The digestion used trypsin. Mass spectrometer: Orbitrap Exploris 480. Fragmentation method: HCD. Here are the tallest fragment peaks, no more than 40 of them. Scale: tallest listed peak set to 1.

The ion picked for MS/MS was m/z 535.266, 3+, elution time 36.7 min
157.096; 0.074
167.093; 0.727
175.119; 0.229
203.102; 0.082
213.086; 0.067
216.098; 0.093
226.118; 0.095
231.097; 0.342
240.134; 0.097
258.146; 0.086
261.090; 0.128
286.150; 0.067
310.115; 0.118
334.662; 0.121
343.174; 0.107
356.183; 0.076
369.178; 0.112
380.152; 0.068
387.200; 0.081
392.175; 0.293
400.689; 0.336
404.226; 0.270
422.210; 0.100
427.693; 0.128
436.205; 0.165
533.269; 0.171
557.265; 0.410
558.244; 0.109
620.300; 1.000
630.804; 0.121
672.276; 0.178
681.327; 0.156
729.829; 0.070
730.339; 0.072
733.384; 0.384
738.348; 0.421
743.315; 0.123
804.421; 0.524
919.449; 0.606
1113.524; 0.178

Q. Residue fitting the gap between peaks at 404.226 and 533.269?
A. Between the peaks lies a gap of 129.043, matching glutamate (E), for which the residue mass is 129.043.

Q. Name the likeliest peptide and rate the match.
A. KNTFH(+57.02)DAISETQR (confidence 0.90)

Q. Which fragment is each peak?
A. y1 = 175.119, int(ET-28) = 203.102, int(ET-18) = 213.086, int(NT) = 216.098, b2-17 = 226.118, int(ET) = 231.097, y2-17 = 286.150, int(H(+57.02)D) = 310.115, b5-17^2 = 334.662, b5^2 = 343.174, y3-17 = 387.200, b6-17^2 = 392.175, b6^2 = 400.689, y3 = 404.226, b7-17^2 = 427.693, b7^2 = 436.205, y4 = 533.269, y9^2 = 557.265, y5 = 620.300, y10^2 = 630.804, y11^2 = 681.327, y12-17^2 = 729.829, y6 = 733.384, y12^2 = 738.348, y7 = 804.421, y8 = 919.449, y9 = 1113.524

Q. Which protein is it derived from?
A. Egg-specific protein (693022, Q17219), residues 170 to 182.

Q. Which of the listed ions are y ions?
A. y1, y3, y4, y5, y6, y7, y8, y9, y10, y11 and y12.

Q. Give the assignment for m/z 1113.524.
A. Ion: y9. m/z: 1113.524. Corresponds to the last 9 residues (HDAISETQR), charge 1+.

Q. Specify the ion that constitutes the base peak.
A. The signal at m/z 620.300 is annotated y5: the last 5 residues (SETQR), charge 1+.